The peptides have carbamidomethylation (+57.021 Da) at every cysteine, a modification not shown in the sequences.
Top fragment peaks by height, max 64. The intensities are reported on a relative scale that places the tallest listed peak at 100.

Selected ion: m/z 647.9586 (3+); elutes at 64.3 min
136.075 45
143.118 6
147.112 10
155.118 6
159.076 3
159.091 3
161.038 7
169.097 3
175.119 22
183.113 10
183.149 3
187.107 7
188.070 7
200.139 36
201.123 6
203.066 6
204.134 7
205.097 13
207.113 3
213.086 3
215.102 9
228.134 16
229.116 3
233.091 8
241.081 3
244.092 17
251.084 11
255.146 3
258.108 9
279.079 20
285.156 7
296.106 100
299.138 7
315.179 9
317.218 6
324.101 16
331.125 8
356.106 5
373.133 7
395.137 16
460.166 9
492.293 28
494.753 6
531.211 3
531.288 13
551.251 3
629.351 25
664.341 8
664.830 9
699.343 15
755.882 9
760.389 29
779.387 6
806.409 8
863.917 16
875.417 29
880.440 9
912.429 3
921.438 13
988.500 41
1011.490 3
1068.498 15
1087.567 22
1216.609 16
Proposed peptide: CYASDQEVLDMHGFLR isolated at M+1
Probability: 0.90
Mods: only the fixed ones
Intensity explained: 59%
Protein: Protein PML (PML, P29590)
Residues: 338-353
Neutral mass: 1940.854 Da (M+1 peak)
Order not fixed by the main ion series: C1-Y2, S4-Q6, G13-L15
Matched peaks:
ion	m/z
immonium Y	136.075
int AS	159.076
y1	175.119
int EV-28	201.123
int SD	203.066
int GF	205.097
int EV	229.116
int DQ	244.092
int QE	258.108
a2	296.106
y5^2+	315.179
b2	324.101
int SDQ	331.125
int DQE	373.133
b3	395.137
int SDQE	460.166
y4	492.293
y8^2+	494.753
y5	629.351
y6	760.389
y7	875.417
y8	988.500
y9	1087.567
y10	1216.609

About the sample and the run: Species of origin: Homo sapiens. The sample: clinical group: rheumatoid arthritis; material: CD4+ T cells; method: LC-MS/MS Q Exactive. Digestion: trypsin. Precursors were fragmented using HCD.